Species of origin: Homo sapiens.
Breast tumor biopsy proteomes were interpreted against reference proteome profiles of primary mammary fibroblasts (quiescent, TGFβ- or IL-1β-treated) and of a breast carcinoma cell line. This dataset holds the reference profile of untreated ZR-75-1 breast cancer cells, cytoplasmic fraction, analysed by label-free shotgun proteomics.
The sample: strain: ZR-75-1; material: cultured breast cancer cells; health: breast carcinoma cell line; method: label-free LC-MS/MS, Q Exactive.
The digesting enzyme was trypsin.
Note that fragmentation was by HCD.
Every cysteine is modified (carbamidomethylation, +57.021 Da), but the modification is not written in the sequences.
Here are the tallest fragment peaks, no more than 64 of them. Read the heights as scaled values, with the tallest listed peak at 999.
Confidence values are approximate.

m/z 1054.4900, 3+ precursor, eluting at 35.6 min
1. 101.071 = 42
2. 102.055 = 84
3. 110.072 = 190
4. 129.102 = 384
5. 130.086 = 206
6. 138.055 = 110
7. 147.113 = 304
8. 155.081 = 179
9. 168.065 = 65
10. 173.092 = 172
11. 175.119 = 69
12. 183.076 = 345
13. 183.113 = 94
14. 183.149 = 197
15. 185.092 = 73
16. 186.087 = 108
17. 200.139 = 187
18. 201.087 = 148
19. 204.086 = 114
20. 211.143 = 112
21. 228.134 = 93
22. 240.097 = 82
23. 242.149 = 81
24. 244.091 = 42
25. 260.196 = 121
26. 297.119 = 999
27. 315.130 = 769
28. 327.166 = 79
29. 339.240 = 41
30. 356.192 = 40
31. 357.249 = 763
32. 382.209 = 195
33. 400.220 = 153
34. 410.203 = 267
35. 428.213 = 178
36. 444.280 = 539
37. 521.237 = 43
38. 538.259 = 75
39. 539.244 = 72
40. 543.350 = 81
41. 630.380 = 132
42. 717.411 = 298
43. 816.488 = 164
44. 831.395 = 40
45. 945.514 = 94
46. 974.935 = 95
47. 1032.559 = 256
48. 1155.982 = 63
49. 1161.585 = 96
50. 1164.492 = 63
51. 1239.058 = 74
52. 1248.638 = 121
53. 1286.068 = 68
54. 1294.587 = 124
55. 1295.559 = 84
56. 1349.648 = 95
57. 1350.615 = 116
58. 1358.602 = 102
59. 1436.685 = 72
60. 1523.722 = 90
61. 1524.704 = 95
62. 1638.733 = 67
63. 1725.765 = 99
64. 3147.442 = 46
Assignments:
297.119 → b3-H2O
315.130 → b3
357.249 → y3
444.280 → y4
129.102 → y1-H2O
183.076 → b2-H2O
147.113 → y1
717.411 → y7
410.203 → b4-H2O
1032.559 → y10
130.086 → y1-NH3
183.149 → int(PL-CO)
110.072 → immonium H
200.139 → int(NL-CO)
428.213 → b4
173.092 → a2
816.488 → y8
400.220 → a4
201.087 → b2
630.380 → y6
1294.587 → y24-NH3++
1248.638 → y12
260.196 → y2
211.143 → int(PL)
186.087 → int(AN)
1358.602 → y25-NH3++
1161.585 → y11
945.514 → y9
228.134 → int(NL)
1523.722 → y15
102.055 → a1
242.149 → int(LQ)
543.350 → y5
538.259 → b5-H2O
1239.058 → y23++
185.092 → int(SP)
539.244 → b5-NH3
1436.685 → y14
1164.492 → b21-NH3++
244.091 → int(NE)
101.071 → immonium Q
339.240 → y3-H2O
356.192 → int(NLQ)
Sequences that fit:
* EANLQQNEEKNHSDSSTSESEVSSVSPLK via the M+1 peak, 0.90
Formula: C127H206N38O56
Theoretical neutral mass: 3159.4440 Da
Explained intensity: 82%
Protein: Serine/threonine-protein phosphatase 4 regulatory subunit 2 (PPP4R2, Q9NY27)
Protein positions: 201-229